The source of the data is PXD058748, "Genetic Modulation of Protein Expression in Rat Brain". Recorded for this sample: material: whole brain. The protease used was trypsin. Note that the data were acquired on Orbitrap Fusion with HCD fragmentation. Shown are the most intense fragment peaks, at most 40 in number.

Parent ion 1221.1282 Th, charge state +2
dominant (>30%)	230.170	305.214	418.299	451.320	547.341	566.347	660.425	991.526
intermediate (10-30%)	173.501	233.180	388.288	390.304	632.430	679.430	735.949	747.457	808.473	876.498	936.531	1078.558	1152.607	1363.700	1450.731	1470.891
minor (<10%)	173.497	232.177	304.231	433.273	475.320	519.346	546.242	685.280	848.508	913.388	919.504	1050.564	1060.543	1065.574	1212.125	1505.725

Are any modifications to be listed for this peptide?
Yes, the peptide is modified: a TMTpro tag on the N-terminus and a TMTpro tag on K16.

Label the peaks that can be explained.
451.320 → y1 +K[+304.2071]
566.347 → y2 +D
679.430 → y3 +L
808.473 → y4 +E
936.531 → y5 +Q
1065.574 → y6 +E
1152.607 → y7 +S
1363.700 → y9 +PN
1450.731 → y10 +S
418.299 → b1 +[+304.2071]-L
547.341 → b2 +E
660.425 → b3 +L
747.457 → b4 +S
876.498 → b5 +E
991.526 → b6 +D
1078.558 → b7 +S
1505.725 → b11
919.504 → y5-NH3
1060.543 → b7-H2O
390.304 → a1
519.346 → a2
632.430 → a3
848.508 → a5
1050.564 → a7
1212.125 → precursor-H2O^2
685.280 → internal-PNSEQE
305.214 → tag ion

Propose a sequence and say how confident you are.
{"[+304.2071]-LELSEDSPNSEQELDK[+304.2071]": "secure, 99%"}